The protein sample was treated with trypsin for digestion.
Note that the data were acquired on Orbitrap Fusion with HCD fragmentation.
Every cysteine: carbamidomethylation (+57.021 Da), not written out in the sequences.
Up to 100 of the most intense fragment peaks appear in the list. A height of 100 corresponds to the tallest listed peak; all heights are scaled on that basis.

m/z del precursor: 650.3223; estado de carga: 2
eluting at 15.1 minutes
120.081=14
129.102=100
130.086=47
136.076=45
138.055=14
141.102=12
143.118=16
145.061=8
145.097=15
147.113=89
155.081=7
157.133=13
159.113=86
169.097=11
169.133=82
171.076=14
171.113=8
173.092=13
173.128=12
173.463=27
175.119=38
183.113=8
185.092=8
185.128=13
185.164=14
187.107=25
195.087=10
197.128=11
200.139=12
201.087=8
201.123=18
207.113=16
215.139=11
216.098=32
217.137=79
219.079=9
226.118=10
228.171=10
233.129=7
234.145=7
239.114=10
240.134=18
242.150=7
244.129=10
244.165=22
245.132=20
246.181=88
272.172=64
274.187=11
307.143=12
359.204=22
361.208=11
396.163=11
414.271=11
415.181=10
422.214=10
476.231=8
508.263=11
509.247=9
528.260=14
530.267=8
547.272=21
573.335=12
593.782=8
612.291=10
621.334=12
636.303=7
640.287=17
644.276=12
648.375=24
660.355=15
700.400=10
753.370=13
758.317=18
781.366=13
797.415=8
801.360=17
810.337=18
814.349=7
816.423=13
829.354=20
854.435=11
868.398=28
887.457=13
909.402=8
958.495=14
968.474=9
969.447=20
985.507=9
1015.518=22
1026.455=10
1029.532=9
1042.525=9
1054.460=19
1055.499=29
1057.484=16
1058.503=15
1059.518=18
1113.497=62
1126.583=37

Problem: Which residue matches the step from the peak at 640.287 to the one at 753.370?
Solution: Subtraction gives 113.083, which matches the residue mass of leucine or isoleucine (L/I) (113.084).

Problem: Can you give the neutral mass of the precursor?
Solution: Multiplying (m/z − 1.00728) by 2 gives a neutral mass of 1298.630 Da.

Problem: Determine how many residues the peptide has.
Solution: 12 residues long.

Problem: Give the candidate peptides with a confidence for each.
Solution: LMSNGHIADDVK - confident, 99%

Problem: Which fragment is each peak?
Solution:
129.102  y1-H2O
130.086  y1-NH3
147.113  y1
217.137  a2
228.171  y2-H2O
245.132  b2
246.181  y2
361.208  y3
396.163  int(SNGH)
415.181  int(IADD)
422.214  int(NGHI)
476.231  y4
528.260  y10++
547.272  y5
593.782  y11++
612.291  a6
640.287  b6
660.355  y6
753.370  b7
797.415  y7
854.435  y8
968.474  y9
1054.460  b10